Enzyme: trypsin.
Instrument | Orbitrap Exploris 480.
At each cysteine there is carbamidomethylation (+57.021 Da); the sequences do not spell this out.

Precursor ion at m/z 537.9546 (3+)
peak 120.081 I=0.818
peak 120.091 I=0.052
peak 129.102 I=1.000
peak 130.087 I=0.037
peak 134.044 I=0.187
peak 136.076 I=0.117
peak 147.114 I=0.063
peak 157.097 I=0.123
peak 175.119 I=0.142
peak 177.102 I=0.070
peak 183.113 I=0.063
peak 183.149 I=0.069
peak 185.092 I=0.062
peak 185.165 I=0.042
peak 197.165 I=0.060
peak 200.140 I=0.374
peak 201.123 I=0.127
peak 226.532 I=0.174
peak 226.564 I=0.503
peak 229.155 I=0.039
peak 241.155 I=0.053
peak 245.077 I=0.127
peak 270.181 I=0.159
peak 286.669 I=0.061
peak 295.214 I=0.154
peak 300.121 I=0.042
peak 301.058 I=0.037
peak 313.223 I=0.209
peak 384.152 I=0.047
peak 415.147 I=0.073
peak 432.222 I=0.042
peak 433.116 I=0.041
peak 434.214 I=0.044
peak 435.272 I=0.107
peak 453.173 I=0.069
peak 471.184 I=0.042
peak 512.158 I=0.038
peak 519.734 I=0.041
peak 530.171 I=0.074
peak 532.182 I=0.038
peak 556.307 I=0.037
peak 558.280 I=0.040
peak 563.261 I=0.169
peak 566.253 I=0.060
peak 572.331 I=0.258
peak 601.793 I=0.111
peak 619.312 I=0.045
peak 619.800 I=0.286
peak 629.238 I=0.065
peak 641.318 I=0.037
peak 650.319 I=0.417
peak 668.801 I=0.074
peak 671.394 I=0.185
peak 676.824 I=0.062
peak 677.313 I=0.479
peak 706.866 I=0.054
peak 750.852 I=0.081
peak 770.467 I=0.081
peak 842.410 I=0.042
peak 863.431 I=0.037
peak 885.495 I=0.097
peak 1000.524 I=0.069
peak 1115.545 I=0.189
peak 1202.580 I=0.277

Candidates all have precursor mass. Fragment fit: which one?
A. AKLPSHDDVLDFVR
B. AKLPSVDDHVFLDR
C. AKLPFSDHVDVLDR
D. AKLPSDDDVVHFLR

The answer is D, AKLPSDDDVVHFLR.

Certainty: 0.99
Fragment assignments: 120.08 -> Imm-F, 650.32 -> y11^2, 200.14 -> b2, 1202.58 -> y10, 572.33 -> y4, 313.22 -> b3, 1115.55 -> y9, 671.39 -> y5, 295.21 -> b3-18, 175.12 -> y1, 157.10 -> internal-PS-28, 601.79 -> y10^2, 435.27 -> y3, 885.50 -> y7, 770.47 -> y6, 530.17 -> internal-PSDDD, 415.15 -> internal-PSDD, 1000.52 -> y8, 629.24 -> internal-PSDDDV, 183.11 -> b2-17, 185.09 -> internal-PS, 286.67 -> y4^2, 706.87 -> y12^2, 300.12 -> internal-PSD, 558.28 -> y9^2, 641.32 -> y11-18^2